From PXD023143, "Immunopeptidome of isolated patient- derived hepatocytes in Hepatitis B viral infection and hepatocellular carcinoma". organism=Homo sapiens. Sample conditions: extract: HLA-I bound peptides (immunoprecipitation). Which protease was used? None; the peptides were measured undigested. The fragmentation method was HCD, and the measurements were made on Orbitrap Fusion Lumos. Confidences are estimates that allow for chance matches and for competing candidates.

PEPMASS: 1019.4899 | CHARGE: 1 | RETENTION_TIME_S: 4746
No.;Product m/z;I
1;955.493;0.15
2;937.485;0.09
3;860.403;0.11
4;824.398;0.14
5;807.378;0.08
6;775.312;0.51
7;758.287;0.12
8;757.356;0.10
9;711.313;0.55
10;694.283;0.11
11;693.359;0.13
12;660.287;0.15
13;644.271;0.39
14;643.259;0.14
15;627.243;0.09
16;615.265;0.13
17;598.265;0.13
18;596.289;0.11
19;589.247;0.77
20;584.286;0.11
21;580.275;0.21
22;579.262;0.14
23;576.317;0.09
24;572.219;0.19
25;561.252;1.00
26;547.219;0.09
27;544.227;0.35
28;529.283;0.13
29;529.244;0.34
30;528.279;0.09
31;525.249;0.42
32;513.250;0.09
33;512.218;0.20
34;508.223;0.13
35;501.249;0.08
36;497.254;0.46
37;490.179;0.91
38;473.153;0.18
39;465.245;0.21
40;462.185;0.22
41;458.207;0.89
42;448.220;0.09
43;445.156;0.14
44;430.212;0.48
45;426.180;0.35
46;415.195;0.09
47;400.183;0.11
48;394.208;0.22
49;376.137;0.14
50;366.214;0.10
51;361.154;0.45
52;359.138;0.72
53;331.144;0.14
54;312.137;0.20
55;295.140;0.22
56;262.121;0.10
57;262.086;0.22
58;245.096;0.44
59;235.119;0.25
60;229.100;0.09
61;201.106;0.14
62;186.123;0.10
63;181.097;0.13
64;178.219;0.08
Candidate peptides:
- MPM[Oxidation]NVADLI	0.80
- M[Oxidation]PMNVADLI	0.20
Observed mass: 1018.483 Da
Peak annotations, assuming the first: 201.106 (a2) | 229.100 (b2) | 312.137 (b3-CH4SO) | 359.138 (int PM[Oxidation]N) | 361.154 (int M[Oxidation]NV) | 376.137 (b3) | 400.183 (int NVAD) | 426.180 (b4-CH4SO) | 458.207 (int PM[Oxidation]NV) | 462.185 (a4) | 473.153 (b4-NH3) | 490.179 (b4) | 525.249 (b5-CH4SO) | 529.244 (int PM[Oxidation]NVA) | 561.252 (a5) | 572.219 (b5-NH3) | 589.247 (b5) | 596.289 (b6-CH4SO) | 643.259 (b6-NH3) | 644.271 (int PM[Oxidation]NVAD) | 660.287 (b6) | 711.313 (b7-CH4SO) | 758.287 (b7-NH3) | 775.312 (b7) | 824.398 (b8-CH4SO) | 955.493 (parent-CH4SO)